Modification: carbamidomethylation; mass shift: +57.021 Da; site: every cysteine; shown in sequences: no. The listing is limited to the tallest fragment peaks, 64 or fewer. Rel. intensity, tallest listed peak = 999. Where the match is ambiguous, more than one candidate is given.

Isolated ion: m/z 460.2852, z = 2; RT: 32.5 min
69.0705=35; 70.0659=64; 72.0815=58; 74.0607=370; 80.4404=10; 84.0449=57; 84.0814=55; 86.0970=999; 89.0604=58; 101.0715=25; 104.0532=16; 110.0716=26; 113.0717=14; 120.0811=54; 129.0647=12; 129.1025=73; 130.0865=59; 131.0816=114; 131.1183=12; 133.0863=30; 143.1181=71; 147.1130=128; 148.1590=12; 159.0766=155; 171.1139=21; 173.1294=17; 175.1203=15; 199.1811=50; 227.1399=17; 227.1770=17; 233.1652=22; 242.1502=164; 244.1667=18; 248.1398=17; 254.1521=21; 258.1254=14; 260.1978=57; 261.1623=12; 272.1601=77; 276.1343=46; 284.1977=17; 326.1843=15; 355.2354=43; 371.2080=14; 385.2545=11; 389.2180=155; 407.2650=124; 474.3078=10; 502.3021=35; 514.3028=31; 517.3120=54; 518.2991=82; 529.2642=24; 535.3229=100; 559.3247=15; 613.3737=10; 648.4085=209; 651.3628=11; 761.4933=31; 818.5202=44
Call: TGIIQFIK - very high
Mods: none; Chemical formula: C44H74N10O11; Monoisotopic mass: 918.5539 Da; Explained intensity: 87%; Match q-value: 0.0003; Residues the ladder does not order: none
Fragment annotation:
  74.0607 a1
  84.0449 imm(Q-NH3)
  84.0814 imm(K-NH3)
  86.0970 imm(L/I)
  101.0715 imm(Q)
  120.0811 imm(F)
  129.1025 y1-H2O
  130.0865 y1-NH3
  131.0816 a2
  143.1181 internal GI-CO
  147.1130 y1
  159.0766 b2
  171.1139 internal GI
  199.1811 internal II-CO
  227.1770 internal II
  233.1652 internal FI-CO
  242.1502 internal IQ
  244.1667 a3
  248.1398 internal QF-CO
  254.1521 b3-H2O
  260.1978 y2
  261.1623 internal FI
  272.1601 b3
  276.1343 internal QF
  284.1977 internal GII
  355.2354 internal IIQ
  389.2180 internal IQF
  407.2650 y3
  502.3021 internal IIQF
  517.3120 y4-H2O
  518.2991 y4-NH3
  535.3229 y4
  648.4085 y5
  761.4933 y6
  818.5202 y7

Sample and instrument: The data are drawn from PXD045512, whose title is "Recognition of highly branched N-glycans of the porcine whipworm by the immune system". Sampled organism(s): Trichuris suis. The sample was digested using trypsin. The data come from Q Exactive.